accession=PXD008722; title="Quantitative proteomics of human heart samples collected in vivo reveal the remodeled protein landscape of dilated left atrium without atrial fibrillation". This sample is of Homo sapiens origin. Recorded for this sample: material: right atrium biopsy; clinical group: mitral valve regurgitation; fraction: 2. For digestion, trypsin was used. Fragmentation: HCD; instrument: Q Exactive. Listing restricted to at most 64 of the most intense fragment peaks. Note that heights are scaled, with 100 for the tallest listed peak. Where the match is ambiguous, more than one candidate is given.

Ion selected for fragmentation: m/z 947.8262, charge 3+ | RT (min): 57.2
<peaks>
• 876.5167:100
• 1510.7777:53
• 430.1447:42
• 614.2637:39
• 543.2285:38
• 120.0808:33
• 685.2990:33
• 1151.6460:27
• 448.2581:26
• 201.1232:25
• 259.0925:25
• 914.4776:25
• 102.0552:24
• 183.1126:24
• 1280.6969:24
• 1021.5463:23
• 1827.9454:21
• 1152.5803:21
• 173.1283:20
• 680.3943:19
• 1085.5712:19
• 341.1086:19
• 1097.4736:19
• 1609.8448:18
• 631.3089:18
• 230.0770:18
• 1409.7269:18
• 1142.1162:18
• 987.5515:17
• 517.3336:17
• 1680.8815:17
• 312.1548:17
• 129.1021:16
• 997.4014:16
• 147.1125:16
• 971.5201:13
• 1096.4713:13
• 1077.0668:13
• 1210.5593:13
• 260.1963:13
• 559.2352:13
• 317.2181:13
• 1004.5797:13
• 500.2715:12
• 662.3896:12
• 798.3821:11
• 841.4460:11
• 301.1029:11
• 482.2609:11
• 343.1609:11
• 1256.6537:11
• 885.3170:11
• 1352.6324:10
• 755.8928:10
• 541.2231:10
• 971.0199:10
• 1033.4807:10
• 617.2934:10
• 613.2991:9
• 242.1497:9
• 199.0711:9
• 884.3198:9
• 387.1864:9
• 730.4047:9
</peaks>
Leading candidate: LSENN(deam)IQTIFAVTEEFQPVYKELK
P(correct): 65%
Alternative assignments: LSEN(deam)NIQTIFAVTEEFQPVYKELK 35%
From protein: Integrin beta-1 (ITGB1, P05556); Position in protein: 326-349
Ion assignments, assuming the first: {"imm(E)": 102.0552, "imm(F)": 120.0808, "y1-H2O": 129.1021, "y1": 147.1125, "a2": 173.1283, "b2-H2O": 183.1126, "b2": 201.1232, "internal NN(deam)": 230.0770, "internal IQ": 242.1497, "internal EE": 259.0925, "y2": 260.1963, "b3-H2O": 312.1548, "internal NN(deam)I": 343.1609, "y4": 517.3336, "b5-H2O": 541.2231, "b5": 559.2352, "y5-H2O": 662.3896, "y5": 680.3943, "y12(2+)": 755.8928, "y7": 876.5167, "y15(2+)": 914.4776, "y16(2+)": 971.0199, "y16(2+) isotope": 971.5201, "y8-NH3": 987.5515, "y8": 1004.5797, "y17(2+)": 1021.5463, "y18-NH3(2+)": 1077.0668, "y18(2+)": 1085.5712, "y19(2+)": 1142.1162, "y9": 1151.6460, "y21(2+)": 1256.6537, "y10": 1280.6969, "y11": 1409.7269, "y12": 1510.7777, "y13": 1609.8448, "y14": 1680.8815, "y15": 1827.9454}